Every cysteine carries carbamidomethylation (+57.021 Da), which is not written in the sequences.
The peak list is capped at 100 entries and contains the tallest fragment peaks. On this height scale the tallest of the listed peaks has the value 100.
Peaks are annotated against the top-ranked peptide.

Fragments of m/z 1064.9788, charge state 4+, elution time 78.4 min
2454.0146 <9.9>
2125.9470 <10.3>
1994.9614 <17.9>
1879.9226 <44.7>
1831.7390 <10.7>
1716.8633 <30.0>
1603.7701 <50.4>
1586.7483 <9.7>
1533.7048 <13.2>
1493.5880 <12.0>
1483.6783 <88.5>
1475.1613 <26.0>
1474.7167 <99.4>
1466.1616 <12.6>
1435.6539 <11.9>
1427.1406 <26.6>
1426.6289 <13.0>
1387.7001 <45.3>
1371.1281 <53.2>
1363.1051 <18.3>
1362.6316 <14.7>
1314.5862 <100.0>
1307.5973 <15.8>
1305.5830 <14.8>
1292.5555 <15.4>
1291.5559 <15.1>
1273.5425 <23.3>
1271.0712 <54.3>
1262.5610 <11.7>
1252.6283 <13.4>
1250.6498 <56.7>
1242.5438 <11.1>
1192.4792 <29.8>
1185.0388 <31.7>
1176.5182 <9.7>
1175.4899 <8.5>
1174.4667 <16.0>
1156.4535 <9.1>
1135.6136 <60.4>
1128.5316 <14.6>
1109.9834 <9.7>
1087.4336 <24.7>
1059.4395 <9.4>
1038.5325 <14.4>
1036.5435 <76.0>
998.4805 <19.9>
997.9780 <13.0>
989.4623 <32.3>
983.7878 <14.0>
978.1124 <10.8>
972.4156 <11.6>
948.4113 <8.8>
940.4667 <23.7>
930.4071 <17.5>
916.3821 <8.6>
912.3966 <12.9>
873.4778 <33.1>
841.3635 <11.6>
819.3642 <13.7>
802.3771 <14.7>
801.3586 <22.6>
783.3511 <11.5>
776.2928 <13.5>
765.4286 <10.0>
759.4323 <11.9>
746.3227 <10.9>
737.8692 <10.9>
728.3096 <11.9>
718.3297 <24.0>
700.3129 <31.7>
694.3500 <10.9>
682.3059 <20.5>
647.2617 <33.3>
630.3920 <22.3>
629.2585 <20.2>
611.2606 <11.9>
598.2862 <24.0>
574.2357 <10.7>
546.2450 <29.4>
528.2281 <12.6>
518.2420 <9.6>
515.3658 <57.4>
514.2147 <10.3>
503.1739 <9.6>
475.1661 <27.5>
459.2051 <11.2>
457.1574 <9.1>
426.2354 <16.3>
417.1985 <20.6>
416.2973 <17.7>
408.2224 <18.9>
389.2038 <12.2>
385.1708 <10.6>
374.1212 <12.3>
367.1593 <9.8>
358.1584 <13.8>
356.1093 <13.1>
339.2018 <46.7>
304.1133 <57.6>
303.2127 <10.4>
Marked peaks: y2 (303.2127) | b3 (304.1133) | internal PQL (339.2018) | internal EED-H2O (356.1093) | internal DLE (358.1584) | internal EED (374.1212) | a4 (389.2038) | y3 (416.2973) | b4 (417.1985) | internal PQLS (426.2354) | internal TEED (475.1661) | y4 (515.3658) | b5-H2O (528.2281) | b5 (546.2450) | internal PQLSGD (598.2862) | y5 (630.3920) | y11^2+ (694.3500) | b7-H2O (700.3129) | b7 (718.3297) | y12^2+ (737.8692) | y6 (759.4323) | b8-H2O (801.3586) | y13^2+ (802.3771) | b8 (819.3642) | y7 (873.4778) | b9-H2O (930.4071) | y15^2+ (940.4667) | b9 (948.4113) | y25^3+ (989.4623) | y16^2+ (997.9780) | y16^2+ 13C (998.4805) | y8 (1036.5435) | b10-H2O (1059.4395) | y9 (1135.6136) | b11-H2O (1174.4667) | y19-NH3^2+ (1176.5182) | y19^2+ (1185.0388) | b11 (1192.4792) | y20^2+ (1242.5438) | y10 (1250.6498) | y21-NH3^2+ (1262.5610) | y21^2+ (1271.0712) | b12-H2O (1273.5425) | b12 (1291.5559) | b12 13C (1292.5555) | y22-H2O^2+ (1305.5830) | y22^2+ (1314.5862) | y23-NH3^2+ (1362.6316) | y23^2+ (1371.1281) | y11 (1387.7001) | y24-NH3^2+ (1426.6289) | y24-NH3^2+ 13C (1427.1406) | y12 (1474.7167) | y25-NH3^2+ (1475.1613) | y25^2+ (1483.6783) | y13-NH3 (1586.7483) | y13 (1603.7701) | y14 (1716.8633) | y15 (1879.9226) | y16 (1994.9614) | y17 (2125.9470)
Peptide candidates:
1. STDLETATEEDVPQLSGDNEMDYLESHDVYNEDVLKR	confident
Monoisotopic mass: 4255.8863 Da | Error: -0.0 ppm | Bonds covered: 29 of 36 | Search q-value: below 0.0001 | From protein: Sperm equatorial segment protein 1 (SPESP1, A0AC11BKY4) | Position in protein: 184-220 | Protein's organism: Ovis aries | Observed mass: 4255.886 Da

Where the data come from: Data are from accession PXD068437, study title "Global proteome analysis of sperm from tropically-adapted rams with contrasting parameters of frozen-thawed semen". The analysed material came from Ovis aries. The sample: strain: hair sheep. Proteins were proteolysed with trypsin. Instrument = Q Exactive Plus.